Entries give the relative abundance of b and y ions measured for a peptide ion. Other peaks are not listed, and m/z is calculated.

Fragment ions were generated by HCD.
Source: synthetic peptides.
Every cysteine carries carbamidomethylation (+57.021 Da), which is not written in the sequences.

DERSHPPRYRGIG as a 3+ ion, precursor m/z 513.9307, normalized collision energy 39
201.093 5 b3^2
245.077 45 b2
313.138 5 b5^2
401.178 7 b3
409.735 6 y7^2
458.262 100 y8^2
488.210 6 b4
526.791 13 y9^2
565.309 14 y5
570.307 48 y10^2
625.269 47 b5

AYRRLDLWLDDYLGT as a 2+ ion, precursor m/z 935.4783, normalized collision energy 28
177.087 1 y2
290.171 1 y3
391.209 1 b3
444.756 1 b7^2
453.234 1 y4
537.796 2 b8^2
547.310 2 b4
594.338 6 b9^2
651.851 82 b10^2
660.394 2 b5
709.365 100 b11^2
775.421 20 b6
790.896 7 b12^2
796.372 1 y7
818.428 1 y13^2
847.438 11 b13^2
875.949 9 b14^2
888.505 2 b7
982.452 2 y8
1074.584 1 b8
1095.536 4 y9
1417.722 1 b11

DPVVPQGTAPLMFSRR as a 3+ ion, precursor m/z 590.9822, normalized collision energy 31
175.119 3 y1
213.087 6 b2
312.155 29 b3
411.224 6 b4
453.753 1 y7^2
489.271 1 y8^2
565.320 1 y4
568.306 3 y10^2
632.335 3 y11^2
680.861 100 y12^2
730.396 15 y13^2
779.930 5 y14^2
828.456 1 y15^2
906.498 1 y7
962.494 1 b10
977.535 1 y8
1135.604 1 y10

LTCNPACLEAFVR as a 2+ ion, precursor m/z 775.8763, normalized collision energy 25
175.119 11 y1
215.139 13 b2
274.187 8 y2
375.170 10 b3
421.256 12 y3
447.729 1 y7^2
483.247 1 y8^2
489.213 24 b4
492.293 17 y4
531.774 27 y9^2
586.265 2 b5
588.795 7 y10^2
621.336 19 y5
657.302 6 b6
668.810 35 y11^2
719.334 10 y12^2
734.420 20 y6
817.333 3 b7
894.450 23 y7
930.417 2 b8
965.487 12 y8
1059.460 2 b9
1062.540 100 y9
1130.497 1 b10
1176.583 24 y10
1277.565 1 b11
1336.614 10 y11
1376.634 1 b12
1437.661 1 y12

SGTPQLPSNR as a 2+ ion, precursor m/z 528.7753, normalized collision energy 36
145.061 4 b2
175.119 6 y1
246.108 7 b3
289.162 1 y2
293.669 1 y5^2
357.698 1 y6^2
376.194 4 y3
406.225 28 y7^2
456.749 1 y8^2
471.220 1 b5
473.247 100 y4
584.304 1 b6
586.331 58 y5
714.389 27 y6
811.442 51 y7

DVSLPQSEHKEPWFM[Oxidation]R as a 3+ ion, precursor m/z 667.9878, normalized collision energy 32
175.119 6 y1
215.103 42 b2
302.135 34 b3
322.154 1 y2
376.681 4 y5^2
415.219 1 b4
469.223 3 y3
505.250 1 y7^2
573.779 4 y8^2
625.804 1 b11^2
638.301 1 y9^2
655.302 2 y4
681.817 9 y10^2
745.846 5 y11^2
752.355 20 y5
794.372 100 y12^2
850.914 9 y13^2
881.397 9 y6
894.430 37 y14^2
1009.492 5 y7
1146.551 5 y8
1275.594 1 y9
1362.626 2 y10
1587.737 1 y12

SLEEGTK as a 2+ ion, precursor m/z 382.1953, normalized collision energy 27
147.113 6 y1
201.123 21 b2
248.160 4 y2
305.182 18 y3
330.166 1 b3
338.679 4 y6^2
434.225 16 y4
563.267 100 y5
676.351 10 y6

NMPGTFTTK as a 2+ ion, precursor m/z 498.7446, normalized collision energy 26
147.113 1 y1
246.091 12 b2
343.143 1 b3
349.208 2 y3
376.203 42 y7^2
441.723 2 y8^2
496.277 1 y4
597.324 2 y5
654.346 6 y6
751.398 100 y7

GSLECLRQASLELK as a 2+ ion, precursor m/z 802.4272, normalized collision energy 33
145.061 2 b2
147.113 62 y1
258.145 7 b3
260.197 82 y2
387.187 6 b4
389.239 16 y3
408.705 1 b7^2
472.735 2 b8^2
502.324 8 y4
508.253 6 b9^2
547.218 3 b5
551.769 12 b10^2
589.356 10 y5
608.311 5 b11^2
609.337 8 y10^2
660.302 1 b6
660.393 4 y6
672.832 7 b12^2
673.858 5 y11^2
729.375 2 b13^2
730.401 8 y12^2
773.917 3 y13^2
788.451 4 y7
816.403 11 b7
1015.499 15 b9
1057.636 4 y9
1102.531 24 b10
1215.615 27 b11
1217.667 8 y10
1344.658 100 b12
1346.710 6 y11
1457.742 22 b13

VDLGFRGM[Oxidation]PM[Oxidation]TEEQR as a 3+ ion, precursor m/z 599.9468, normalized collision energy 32
175.119 12 y1
215.103 60 b2
303.178 28 y2
328.187 3 b3
432.220 11 y3
446.721 2 b8^2
453.703 34 y7^2
561.263 18 y4
633.782 3 y10^2
662.310 46 y5
707.316 17 y11^2
735.827 100 y12^2
792.369 97 y13^2
849.882 86 y14^2
892.435 21 b8
906.399 18 y7

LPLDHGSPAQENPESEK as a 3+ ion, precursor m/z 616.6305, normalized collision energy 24
147.113 9 y1
211.144 12 b2
295.145 11 y5^2
352.167 8 y6^2
360.687 10 b7^2
363.187 12 y3
409.214 11 b8^2
444.732 33 b9^2
480.717 21 y8^2
508.762 64 b10^2
564.762 80 y10^2
573.283 70 b11^2
589.283 100 y5
630.304 46 b12^2
703.326 58 y6
705.318 10 y13^2
720.367 63 b7
819.374 31 y15^2
832.368 83 y7
851.389 6 b16^2
867.900 79 y16^2
888.457 42 b9
960.427 40 y8
1016.516 11 b10
1128.517 6 y10
1145.559 8 b11

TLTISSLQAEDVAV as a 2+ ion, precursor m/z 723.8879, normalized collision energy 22
118.086 30 y1
189.123 100 y2
215.139 56 b2
429.271 19 b4
516.303 11 b5
603.298 26 y6
844.441 26 y8
915.515 16 b9
1044.557 23 b10
1159.584 98 b11
1258.652 17 b12
1329.690 14 b13